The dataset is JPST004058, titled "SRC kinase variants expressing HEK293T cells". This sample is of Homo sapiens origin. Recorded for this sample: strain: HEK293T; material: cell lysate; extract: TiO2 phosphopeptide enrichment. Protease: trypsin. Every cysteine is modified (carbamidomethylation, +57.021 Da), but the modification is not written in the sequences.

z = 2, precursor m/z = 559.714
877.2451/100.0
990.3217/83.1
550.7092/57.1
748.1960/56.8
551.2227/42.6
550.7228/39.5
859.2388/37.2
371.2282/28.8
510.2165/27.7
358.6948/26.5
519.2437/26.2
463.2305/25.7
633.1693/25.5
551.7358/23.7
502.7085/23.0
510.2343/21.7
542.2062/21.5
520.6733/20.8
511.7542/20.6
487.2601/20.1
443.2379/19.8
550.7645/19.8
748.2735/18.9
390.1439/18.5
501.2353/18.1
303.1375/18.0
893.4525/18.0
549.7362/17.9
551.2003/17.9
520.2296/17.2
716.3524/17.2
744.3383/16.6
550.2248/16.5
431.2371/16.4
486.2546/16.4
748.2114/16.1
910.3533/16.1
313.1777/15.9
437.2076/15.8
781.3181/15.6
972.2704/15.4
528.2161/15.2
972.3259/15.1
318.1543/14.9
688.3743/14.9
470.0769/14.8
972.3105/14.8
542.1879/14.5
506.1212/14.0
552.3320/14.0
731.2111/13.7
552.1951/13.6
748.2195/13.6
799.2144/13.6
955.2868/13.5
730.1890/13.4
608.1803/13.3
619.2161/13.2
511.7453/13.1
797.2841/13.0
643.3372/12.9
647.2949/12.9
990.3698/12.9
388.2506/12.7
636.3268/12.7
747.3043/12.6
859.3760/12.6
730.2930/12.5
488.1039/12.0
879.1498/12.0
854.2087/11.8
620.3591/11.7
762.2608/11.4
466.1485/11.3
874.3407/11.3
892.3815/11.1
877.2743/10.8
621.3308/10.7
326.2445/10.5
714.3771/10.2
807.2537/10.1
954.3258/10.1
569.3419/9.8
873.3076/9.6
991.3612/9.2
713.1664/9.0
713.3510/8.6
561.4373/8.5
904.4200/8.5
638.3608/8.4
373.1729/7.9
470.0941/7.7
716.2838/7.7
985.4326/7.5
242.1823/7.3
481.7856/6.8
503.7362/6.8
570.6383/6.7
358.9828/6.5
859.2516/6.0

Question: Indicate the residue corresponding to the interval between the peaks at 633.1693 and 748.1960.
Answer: They sit 115.0267 apart, and that matches aspartate (D) (residue mass 115.0269).

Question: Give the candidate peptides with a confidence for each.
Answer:
1) KLEDY(+79.97)Y(+79.97)K | confident

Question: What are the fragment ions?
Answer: 877.2451: y5, 990.3217: y6, 550.7092: precursor-H2O++, 748.1960: y4, 371.2282: b3, 633.1693: y3, 390.1439: y2, 551.2003: precursor-NH3++, 486.2546: b4, 972.3105: b6, 955.2868: b6-NH3, 730.1890: y4-H2O, 488.1039: internal EDY(+79.97), 470.0941: internal EDY(+79.97)-H2O, 242.1823: b2

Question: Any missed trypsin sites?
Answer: 1 skipped, after K1.